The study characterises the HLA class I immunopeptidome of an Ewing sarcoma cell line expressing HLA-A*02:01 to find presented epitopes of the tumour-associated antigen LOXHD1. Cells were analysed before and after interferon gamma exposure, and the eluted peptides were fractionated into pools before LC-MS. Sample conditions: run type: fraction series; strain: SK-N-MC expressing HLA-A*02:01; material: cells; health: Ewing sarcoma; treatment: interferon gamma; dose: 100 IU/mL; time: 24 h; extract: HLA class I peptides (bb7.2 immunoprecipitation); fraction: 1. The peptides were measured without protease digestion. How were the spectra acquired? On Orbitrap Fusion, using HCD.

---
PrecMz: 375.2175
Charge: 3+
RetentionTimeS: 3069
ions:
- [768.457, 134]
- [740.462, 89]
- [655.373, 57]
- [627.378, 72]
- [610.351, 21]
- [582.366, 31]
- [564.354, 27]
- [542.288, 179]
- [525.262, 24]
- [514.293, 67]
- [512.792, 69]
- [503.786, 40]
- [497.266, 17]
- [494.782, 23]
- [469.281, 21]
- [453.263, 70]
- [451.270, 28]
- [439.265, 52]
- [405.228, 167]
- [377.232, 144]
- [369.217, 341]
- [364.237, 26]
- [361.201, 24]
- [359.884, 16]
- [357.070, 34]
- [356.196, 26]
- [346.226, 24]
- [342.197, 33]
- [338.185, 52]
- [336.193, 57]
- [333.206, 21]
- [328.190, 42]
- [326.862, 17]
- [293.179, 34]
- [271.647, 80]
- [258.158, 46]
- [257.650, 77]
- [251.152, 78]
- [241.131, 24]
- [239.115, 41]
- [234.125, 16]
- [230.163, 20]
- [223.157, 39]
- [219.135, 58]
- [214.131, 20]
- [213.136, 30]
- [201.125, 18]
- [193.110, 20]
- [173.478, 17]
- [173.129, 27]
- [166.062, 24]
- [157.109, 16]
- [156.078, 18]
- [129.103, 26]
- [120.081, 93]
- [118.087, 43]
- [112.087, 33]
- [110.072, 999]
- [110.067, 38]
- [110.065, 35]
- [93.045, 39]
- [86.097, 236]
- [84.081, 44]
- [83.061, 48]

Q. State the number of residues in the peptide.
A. Residues: 9.

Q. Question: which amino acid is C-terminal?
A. Valine (V)

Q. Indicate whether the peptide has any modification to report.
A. None.

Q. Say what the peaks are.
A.
118.087  y1+
219.135  y2+
356.196  y3+
469.281  y4+
582.366  y5+
258.158  b2+
405.228  b3+
542.288  b4+
271.647  b4++
655.373  b5+
328.190  b5++
768.457  b6+
453.263  b7++
503.786  b8++
201.125  y2-H2O+
338.185  y3-H2O+
451.270  y4-H2O+
564.354  y5-H2O+
241.131  b2-NH3+
525.262  b4-NH3+
494.782  b8-H2O++
230.163  a2+
377.232  a3+
514.293  a4+
627.378  a5+
740.462  a6+
369.217  p-H2O+++
223.157  internal HL-CO
239.115  internal HT
251.152  internal HL
364.237  internal HLL
86.097  imm(L/I)
110.072  imm(H)
112.087  imm(R-NH3)
120.081  imm(F)

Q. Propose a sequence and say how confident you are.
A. {"RTFHLLHTV": "99%"}

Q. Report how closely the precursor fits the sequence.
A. Referenced to the computed m/z of 375.2172, the error is +0.8 ppm.

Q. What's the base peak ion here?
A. The ion at m/z 110.072 is imm(H), corresponding to the immonium ion of histidine.

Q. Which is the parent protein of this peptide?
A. DDB1- and CUL4-associated factor 1 (DCAF1, Q9Y4B6), residues 1283 to 1291.

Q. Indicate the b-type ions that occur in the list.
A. b2, b3, b4, b5, b6, b7 and b8.